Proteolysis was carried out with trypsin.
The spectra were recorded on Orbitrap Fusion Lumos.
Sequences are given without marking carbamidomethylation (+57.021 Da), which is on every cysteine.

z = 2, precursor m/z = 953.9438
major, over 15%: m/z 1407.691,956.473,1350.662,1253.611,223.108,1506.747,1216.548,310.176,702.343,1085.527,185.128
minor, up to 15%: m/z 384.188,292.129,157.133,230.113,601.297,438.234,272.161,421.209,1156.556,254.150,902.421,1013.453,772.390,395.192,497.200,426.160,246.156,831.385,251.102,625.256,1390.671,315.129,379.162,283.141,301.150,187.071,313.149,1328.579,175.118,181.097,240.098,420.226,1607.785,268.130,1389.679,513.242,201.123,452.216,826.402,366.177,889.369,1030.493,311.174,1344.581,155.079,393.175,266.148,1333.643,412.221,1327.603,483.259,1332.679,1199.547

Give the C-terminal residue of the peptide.
Lysine (K)

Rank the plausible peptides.
- AISYQQGEQAETYQYK, very high

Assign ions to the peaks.
- 157.133: a2
- 185.128: b2
- 254.150: b3-H2O
- 272.161: b3
- 310.176: y2
- 315.129: internal QGE
- 379.162: internal SYQ
- 393.175: internal TYQ
- 420.226: y3-H2O
- 421.209: y3-NH3
- 438.234: y3
- 601.297: y4
- 702.343: y5
- 831.385: y6
- 902.421: y7
- 1013.453: y8-NH3
- 1030.493: y8
- 1216.548: y10

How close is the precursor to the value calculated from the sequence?
The m/z should be 953.9445 in theory, so the error is -0.7 ppm.

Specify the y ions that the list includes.
y2, y3, y4, y5, y6, y7, y8 and y10.

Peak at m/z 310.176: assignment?
The peak at m/z 310.176 comes from y2, that is, the last 2 residues (YK), charge 1+.

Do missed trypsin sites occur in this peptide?
Count: 0.